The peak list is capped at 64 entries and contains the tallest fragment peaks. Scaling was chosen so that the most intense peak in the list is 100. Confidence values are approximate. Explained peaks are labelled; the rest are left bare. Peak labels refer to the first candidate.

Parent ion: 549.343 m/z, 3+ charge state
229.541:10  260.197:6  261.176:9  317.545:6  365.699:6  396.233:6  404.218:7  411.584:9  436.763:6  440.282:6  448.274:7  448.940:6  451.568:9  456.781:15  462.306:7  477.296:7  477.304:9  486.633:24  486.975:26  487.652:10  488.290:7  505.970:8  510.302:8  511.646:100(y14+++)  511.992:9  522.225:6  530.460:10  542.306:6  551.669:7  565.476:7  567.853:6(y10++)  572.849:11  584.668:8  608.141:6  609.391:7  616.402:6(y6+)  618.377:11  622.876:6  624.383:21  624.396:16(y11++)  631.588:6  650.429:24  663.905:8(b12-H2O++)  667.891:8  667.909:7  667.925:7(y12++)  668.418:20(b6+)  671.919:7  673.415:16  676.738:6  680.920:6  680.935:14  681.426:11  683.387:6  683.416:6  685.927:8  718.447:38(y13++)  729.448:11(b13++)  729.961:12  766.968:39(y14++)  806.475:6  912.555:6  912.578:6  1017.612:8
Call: LPTSLRPHKVKSLLG (very strong, 99%)
Modifications: none; Formula: C75H132N22O19; Share of listed intensity explained: 34%; Bond coverage: 8 of 14; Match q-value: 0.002; Protein: Trafficking protein particle complex subunit 9 (Trappc9, Q3U0M1)

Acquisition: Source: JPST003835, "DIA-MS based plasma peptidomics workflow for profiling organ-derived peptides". Sample organism: Mus musculus. Recorded for this sample: material: cerebellum; extract: endogenous peptide extract. Undigested sample; no protease applied. Measured on timsTOF HT.